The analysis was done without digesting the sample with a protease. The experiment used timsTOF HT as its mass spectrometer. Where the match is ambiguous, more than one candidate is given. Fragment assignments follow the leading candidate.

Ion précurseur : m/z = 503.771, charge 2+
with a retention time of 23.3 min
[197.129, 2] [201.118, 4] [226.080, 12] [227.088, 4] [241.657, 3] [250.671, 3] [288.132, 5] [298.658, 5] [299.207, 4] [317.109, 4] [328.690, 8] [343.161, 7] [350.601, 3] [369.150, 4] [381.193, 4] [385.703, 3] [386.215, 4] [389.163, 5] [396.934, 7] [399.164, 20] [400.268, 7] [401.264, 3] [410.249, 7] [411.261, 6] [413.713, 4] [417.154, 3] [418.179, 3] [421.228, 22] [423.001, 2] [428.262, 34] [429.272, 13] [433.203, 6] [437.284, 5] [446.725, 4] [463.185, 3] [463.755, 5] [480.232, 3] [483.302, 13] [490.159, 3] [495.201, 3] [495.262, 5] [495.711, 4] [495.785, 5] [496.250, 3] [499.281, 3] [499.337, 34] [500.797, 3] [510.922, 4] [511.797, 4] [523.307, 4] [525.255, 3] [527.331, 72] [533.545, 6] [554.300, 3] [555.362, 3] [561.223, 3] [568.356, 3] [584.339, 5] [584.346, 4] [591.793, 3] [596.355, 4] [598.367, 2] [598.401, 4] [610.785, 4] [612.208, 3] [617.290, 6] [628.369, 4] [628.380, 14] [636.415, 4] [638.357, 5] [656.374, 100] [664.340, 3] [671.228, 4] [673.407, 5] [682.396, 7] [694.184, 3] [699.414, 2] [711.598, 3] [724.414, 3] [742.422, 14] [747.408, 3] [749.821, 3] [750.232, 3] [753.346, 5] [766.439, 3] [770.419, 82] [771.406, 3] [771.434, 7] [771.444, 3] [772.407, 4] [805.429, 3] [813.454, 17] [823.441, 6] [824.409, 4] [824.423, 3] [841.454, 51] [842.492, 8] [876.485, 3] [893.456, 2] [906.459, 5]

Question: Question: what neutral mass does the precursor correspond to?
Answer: Result 1005.527 Da; calc: (m/z − 1.00728) × 2.

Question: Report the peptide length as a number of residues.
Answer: It contains 9 residues.

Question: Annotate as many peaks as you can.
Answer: [(428.262, "b4"), (527.331, "b5 +V"), (656.374, "b6 +E"), (328.690, "b6 2+"), (770.419, "b7 +N"), (841.454, "b8 +A"), (421.228, "b8 2+"), (463.185, "y4-NH3"), (410.249, "b4-H2O"), (638.357, "b6-H2O"), (823.441, "b8-H2O"), (824.423, "b8-NH3"), (400.268, "a4"), (499.337, "a5"), (628.380, "a6"), (742.422, "a7"), (813.454, "a8"), (495.262, "precursor-NH3 2+"), (343.161, "internal VEN")]

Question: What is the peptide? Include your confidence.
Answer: RGITVENAF (very strong, 98%)

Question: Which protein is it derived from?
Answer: RCC1 and BTB domain-containing protein 1 (Rcbtb1, Q6NXM2), residues 465 to 473.

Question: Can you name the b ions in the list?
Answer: b4, b5, b6, b7 and b8.

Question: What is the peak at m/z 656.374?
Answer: The peak at m/z 656.374 comes from b6, that is, the first 6 residues (RGITVE), charge 1+.